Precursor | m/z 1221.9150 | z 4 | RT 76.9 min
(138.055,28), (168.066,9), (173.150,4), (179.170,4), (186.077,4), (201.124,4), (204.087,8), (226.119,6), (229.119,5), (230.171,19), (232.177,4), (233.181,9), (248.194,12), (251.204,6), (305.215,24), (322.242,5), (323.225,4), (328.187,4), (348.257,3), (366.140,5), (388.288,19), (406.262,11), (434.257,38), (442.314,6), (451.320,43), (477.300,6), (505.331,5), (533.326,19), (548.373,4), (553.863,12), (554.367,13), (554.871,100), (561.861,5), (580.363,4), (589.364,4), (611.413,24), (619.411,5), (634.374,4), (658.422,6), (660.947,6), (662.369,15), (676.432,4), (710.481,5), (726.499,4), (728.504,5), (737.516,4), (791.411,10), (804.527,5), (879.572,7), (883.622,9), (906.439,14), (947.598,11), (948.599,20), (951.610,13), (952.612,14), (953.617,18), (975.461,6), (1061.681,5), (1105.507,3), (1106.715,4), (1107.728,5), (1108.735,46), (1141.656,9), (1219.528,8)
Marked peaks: 554.871: y4++; 1108.735: y4; 451.320: y1; 305.215: intact tag; 883.622: y2; 658.422: internal PQK(tmtpro); 442.314: y2++; 366.140: internal ALT(ph); 634.374: b3
First choice: (tmtpro)-LTDPGLSSLSALSSQVANLPNTVQHM(ox)LLSDALT(ph)PQK(tmtpro)K(tmtpro) at M+1, probability 10%; alternatively (tmtpro)-LTDP(ox)GLS(ph)SLSALSSQVANLPNTVQHMLLSDALTPQK(tmtpro)K(tmtpro) at M+1, probability 10%; alternatively (tmtpro)-LTDPGLS(ph)SLSALSSQVANLPNTVQHM(ox)LLSDALTPQK(tmtpro)K(tmtpro) at M+1, probability 5%; alternatively (tmtpro)-LTDPGLS(ph)SLSALSSQVAN(deam)LPNTVQHM(ox)LLSDALTPQK(tmtpro)K(tmtpro), probability 5%
Precursor neutral mass: 4883.631 Da (M+1 peak)

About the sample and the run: Sample: Mus musculus. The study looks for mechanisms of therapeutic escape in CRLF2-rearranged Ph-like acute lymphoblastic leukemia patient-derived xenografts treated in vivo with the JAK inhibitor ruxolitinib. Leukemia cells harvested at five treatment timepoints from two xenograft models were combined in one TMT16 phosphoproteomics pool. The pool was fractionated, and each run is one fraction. The sample: run type: fraction series; material: leukemia cells from xenograft; health: CRLF2-rearranged Ph-like B-cell acute lymphoblastic leukemia; treatment: ruxolitinib in vivo; extract: TiO2 phosphopeptide enrichment; mixed channels: ruxolitinib 0, 3, 7, 28, 56 days in two xenograft models; fraction: 18. Enzymatic digestion was performed using trypsin. Acquired on Q Exactive HF with HCD.